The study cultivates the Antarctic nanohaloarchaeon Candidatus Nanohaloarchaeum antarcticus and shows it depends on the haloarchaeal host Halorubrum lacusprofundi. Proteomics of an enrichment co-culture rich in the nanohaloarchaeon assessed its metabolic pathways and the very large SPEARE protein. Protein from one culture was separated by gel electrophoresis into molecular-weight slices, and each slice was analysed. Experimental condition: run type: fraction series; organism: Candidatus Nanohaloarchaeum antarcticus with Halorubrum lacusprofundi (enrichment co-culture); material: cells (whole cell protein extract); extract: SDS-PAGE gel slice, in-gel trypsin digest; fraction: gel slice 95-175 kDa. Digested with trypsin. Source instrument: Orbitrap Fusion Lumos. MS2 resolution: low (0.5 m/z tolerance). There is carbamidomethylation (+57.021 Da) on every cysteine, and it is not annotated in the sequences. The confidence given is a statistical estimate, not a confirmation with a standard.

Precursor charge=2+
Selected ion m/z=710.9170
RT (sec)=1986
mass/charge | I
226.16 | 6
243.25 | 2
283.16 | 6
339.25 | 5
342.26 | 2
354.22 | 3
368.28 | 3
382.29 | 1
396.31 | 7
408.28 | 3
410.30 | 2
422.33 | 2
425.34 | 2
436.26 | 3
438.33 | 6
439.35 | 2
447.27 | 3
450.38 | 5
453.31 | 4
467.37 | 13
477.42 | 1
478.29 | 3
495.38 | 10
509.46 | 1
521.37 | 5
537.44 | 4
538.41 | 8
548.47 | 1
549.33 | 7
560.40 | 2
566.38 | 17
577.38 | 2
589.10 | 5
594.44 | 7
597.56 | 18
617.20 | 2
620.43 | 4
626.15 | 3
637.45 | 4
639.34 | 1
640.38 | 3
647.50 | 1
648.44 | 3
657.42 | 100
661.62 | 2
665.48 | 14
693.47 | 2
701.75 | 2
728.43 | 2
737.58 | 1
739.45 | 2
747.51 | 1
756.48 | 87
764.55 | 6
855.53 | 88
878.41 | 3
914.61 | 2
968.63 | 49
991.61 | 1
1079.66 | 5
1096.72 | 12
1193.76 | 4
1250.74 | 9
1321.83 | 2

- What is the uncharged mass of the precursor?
  Computed: 1419.819 Da. Method: (m/z − 1.00728) × 2.

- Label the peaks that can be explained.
  447.27: y(4), 560.40: y(5), 657.42: y(6), 756.48: y(7), 855.53: y(8), 968.63: y(9), 1096.72: y(10), 1193.76: y(11), 597.56: y(11) 2+, 1250.74: y(12), 626.15: y(12) 2+, 453.31: b(5), 566.38: b(6), 665.48: b(7), 764.55: b(8), 342.26: y(3)-H2O, 640.38: y(6)-NH3, 1079.66: y(10)-NH3, 436.26: b(5)-NH3, 549.33: b(6)-NH3, 648.44: b(7)-NH3, 747.51: b(8)-NH3, 538.41: a(6), 637.45: a(7)

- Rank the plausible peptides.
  {"VAGPQLVVPISNAR": "99%"}

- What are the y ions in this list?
  y4, y5, y6, y7, y8, y9, y10, y11 and y12.

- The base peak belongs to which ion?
  Identity of m/z 657.42: y(6) - the last 6 residues (PISNAR), charge 1+.